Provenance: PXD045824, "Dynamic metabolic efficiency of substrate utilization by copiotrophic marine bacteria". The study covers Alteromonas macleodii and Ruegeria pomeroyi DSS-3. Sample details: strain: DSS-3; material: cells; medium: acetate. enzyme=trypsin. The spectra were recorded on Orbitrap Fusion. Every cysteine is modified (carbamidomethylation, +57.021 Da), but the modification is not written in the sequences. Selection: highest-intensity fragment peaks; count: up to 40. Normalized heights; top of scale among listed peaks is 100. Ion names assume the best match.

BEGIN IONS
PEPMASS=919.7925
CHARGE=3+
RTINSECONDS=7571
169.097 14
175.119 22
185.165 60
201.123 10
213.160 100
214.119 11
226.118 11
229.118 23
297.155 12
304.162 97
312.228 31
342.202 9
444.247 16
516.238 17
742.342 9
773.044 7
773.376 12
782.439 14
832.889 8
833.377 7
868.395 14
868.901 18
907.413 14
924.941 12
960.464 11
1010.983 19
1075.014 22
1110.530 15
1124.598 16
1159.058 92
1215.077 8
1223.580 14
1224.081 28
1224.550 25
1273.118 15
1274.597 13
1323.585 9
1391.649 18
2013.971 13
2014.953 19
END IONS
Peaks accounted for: y1 at 175.12, y2 at 304.16, y4 at 516.24, y6 at 742.34, y15++ at 868.40, y16++ at 924.94, y17++ at 960.46, y18++ at 1010.98, y20++ at 1075.01, y21++ at 1110.53, y22++ at 1159.06, y23++ at 1223.58, y24++ at 1273.12, b2 at 213.16, b3 at 312.23, y23-NH3++ at 1215.08, a2 at 185.17, int(PA) at 169.10, int(VE-CO) at 201.12, int(PAG) at 226.12, int(VE) at 229.12, int(PAGA) at 297.16, int(LVE) at 342.20, y15++ 13C at 868.90, y23++ 13C at 1224.08
Possible identities:
1. VLVEPAGATALAALMCGAYRPEPDER: 99%
Elemental formula: C119H193N33O38S2; Monoisotopic mass: 2756.3626 Da; Matched intensity: 77%; Bonds covered: 13 of 25; Protein: Pyridoxal-phosphate dependent enzyme family protein (SPO3341, Q5LN71); Position in protein: 264-289; Protein's organism: Ruegeria pomeroyi; Measured neutral mass: 2756.356 Da; Residues whose order the peaks leave open: V1-L2, G7-A8, A12-R20, P21-E22, P23-D24